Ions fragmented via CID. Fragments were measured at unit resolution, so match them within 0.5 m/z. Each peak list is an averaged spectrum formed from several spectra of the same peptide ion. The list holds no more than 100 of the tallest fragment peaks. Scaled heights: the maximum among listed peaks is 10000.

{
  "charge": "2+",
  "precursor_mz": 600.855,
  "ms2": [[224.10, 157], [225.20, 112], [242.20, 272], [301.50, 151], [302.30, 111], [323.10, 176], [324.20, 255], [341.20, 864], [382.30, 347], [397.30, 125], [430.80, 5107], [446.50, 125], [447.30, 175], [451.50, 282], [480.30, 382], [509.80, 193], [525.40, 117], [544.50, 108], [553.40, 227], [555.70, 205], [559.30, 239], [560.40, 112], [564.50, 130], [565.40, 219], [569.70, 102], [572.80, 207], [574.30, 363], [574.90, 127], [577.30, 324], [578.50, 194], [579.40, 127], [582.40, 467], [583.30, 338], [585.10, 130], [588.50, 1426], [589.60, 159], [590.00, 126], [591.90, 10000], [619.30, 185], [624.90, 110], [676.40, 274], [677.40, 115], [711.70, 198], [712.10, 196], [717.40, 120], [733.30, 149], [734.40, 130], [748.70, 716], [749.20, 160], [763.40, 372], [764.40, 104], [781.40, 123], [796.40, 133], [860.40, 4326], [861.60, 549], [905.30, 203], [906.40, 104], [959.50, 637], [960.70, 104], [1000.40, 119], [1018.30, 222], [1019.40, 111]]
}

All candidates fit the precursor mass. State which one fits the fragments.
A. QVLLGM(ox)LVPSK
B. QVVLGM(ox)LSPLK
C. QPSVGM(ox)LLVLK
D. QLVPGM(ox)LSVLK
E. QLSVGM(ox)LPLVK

Answer: D
Compare the matched b and y ions: 3 for A, 0 for B, 1 for C, 10 for D and 4 for E.

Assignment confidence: 99%
Assignments: 324.20 is b3-NH3, 341.20 is b3, 382.30 is y7(2+), 430.80 is y8(2+), 480.30 is y9(2+), 559.30 is y5, 560.40 is y5 M+1, 591.90 is prec-H2O(2+), 763.40 is y7, 764.40 is y7 M+1, 860.40 is y8, 861.60 is y8 M+1, 959.50 is y9